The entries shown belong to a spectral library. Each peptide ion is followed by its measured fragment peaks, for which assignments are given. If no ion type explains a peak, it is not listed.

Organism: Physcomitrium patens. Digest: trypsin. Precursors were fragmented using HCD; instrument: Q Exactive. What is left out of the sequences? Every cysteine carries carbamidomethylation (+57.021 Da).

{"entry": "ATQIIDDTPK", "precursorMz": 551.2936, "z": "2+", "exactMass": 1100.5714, "peaks": [[101.071,999,"immonium Q"],[129.102,279,"y1-H2O"],[145.097,526,"a2"],[155.081,572,"b2-H2O"],[173.092,279,"b2"],[212.103,122,"int. TQ-H2O"],[226.156,172,"y2-H2O"],[230.114,217,"int. TQ"],[244.166,786,"y2"],[279.135,124,"y5-H2O^2"],[283.139,416,"b3-H2O"],[301.149,370,"b3"],[345.210,231,"y3"],[456.243,305,"y8-H2O^2"],[460.239,197,"y4"],[575.266,459,"y5"],[688.355,748,"y6"],[801.435,741,"y7"],[912.464,144,"y8-NH3"],[929.502,254,"y8"]]}
Confidence: secure, 99%